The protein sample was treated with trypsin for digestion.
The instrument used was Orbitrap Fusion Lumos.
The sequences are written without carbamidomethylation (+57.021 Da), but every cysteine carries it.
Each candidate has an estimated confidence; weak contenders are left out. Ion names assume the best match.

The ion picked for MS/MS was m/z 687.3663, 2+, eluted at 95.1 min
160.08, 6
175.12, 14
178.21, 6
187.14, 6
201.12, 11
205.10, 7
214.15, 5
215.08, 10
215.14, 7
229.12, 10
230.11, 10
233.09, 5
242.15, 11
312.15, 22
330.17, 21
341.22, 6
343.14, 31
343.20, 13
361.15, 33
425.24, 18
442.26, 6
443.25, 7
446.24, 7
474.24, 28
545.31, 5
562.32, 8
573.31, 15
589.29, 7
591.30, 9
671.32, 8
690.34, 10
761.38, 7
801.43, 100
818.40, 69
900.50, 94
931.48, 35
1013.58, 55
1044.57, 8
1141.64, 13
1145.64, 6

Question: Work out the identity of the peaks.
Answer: 175.12 y_1 +R, 589.29 y_5, 690.34 y_6 +T, 761.38 y_7 +A, 818.40 y_8 +G, 931.48 y_9 +L, 1044.57 y_10 +L, 573.31 y_11(2+) +T, 229.12 b_2 +DL, 330.17 b_3 +T, 443.25 b_4 +L, 312.15 b_3-H2O, 425.24 b_4-H2O, 201.12 a_2, 230.11 GAT internal, 242.15 LGA internal, 343.20 LGAT internal

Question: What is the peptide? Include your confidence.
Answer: DLTLLGATAVEDR
Match confidence: 0.99

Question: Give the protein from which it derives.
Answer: Phospholipid-transporting ATPase IH (ATP11A, P98196), residues 652 to 664.

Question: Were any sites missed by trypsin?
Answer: No missed cleavages.

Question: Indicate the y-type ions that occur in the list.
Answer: y1, y5, y6, y7, y8, y9, y10 and y11.

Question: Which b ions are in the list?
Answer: b2, b3 and b4.